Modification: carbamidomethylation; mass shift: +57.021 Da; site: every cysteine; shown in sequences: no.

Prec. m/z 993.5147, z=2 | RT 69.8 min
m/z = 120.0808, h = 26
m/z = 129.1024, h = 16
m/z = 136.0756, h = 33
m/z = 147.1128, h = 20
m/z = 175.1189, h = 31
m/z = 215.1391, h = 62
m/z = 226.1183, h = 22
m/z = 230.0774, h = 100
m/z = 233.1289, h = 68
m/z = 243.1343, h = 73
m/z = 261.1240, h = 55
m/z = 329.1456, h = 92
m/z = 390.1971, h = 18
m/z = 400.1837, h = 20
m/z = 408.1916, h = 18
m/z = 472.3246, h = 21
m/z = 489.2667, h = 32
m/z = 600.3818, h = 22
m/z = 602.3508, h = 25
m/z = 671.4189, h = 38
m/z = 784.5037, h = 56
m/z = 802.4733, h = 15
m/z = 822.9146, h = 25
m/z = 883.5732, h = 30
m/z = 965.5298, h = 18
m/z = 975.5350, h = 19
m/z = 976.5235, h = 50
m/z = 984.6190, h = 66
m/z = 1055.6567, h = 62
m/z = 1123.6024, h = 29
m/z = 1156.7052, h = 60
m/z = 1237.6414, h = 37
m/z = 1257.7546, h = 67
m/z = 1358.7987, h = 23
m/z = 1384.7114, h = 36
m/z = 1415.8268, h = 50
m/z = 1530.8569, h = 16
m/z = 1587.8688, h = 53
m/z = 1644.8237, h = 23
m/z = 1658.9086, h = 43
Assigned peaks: 147.1128 = y1+; 390.1971 = y3+; 489.2667 = y4+; 602.3508 = y5+; 802.4733 = y7+; 965.5298 = y8+; 1123.6024 = y10+; 1237.6414 = y11+; 1384.7114 = y12+; 1644.8237 = y14+; 822.9146 = y14++; 243.1343 = b2+; 129.1024 = y1-H2O+; 215.1391 = a2+; 408.1916 = internal PYF; 120.0808 = F immonium; 136.0756 = Y immonium
Shortlist:
* ELVPYFNGTYTVIVQDK - 99%
Modified residues: none | Calculated mass: 1985.0146 Da | Precursor error: +0.1 ppm | Matched intensity: 32% | Backbone bonds with an ion: 11 of 16 | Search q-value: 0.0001 | Protein: Stage 0 sporulation protein A homolog (GQ588_13160, A0A857DM90) | Species: Dehalobacter restrictus | Residues the ladder does not order: E1-L2, P4-Y5, G8-T9, T11-V12, Q15-D16

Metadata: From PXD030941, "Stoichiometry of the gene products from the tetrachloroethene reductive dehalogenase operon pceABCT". Sampled organism(s): Dehalobacter restrictus. The proteins were cleaved with trypsin. Fragmentation: HCD; instrument: Orbitrap Exploris 480.